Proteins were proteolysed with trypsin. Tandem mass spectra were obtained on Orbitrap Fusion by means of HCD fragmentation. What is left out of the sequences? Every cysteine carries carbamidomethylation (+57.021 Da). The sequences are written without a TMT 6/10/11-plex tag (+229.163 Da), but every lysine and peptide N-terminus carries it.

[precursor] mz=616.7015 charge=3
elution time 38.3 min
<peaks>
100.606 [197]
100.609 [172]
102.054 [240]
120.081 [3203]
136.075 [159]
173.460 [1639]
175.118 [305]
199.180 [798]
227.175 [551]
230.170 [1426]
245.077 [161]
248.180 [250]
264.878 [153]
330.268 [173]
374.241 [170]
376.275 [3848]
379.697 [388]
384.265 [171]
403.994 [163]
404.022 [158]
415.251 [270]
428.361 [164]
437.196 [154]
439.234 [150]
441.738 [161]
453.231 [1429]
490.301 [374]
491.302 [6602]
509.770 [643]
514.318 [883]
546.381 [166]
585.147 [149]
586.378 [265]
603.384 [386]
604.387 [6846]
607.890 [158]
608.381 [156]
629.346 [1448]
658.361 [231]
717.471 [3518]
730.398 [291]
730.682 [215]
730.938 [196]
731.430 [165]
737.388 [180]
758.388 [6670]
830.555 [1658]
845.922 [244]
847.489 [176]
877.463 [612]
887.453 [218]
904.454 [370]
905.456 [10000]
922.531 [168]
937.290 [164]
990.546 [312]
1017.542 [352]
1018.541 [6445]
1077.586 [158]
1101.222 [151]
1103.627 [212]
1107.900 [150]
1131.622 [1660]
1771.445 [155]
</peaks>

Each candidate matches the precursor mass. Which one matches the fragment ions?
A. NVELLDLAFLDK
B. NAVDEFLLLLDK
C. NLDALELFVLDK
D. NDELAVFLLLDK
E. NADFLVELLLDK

B, sequence NAVDEFLLLLDK. Matching the b and y ions to the spectrum gives 3 for A, 12 for B, 3 for C, 7 for D and 9 for E.

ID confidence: confident
Interpreted peaks: b6 905.456, y3 604.387, b5 758.388, y2 491.302, b7 1018.541, y1 376.275, y4 717.471, Imm-F 120.081, b8 1131.622, y5 830.555, b4 629.346, cleaved tag 230.170, b3 514.318, int(LL-CO) 199.180, a6 877.463, int(LL) 227.175, a7 990.546, a5 730.398, b2 415.251, y3-H2O 586.378, Imm-E 102.054, b6-H2O 887.453, a8 1103.627, int(FLL) 374.241, int(DE) 245.077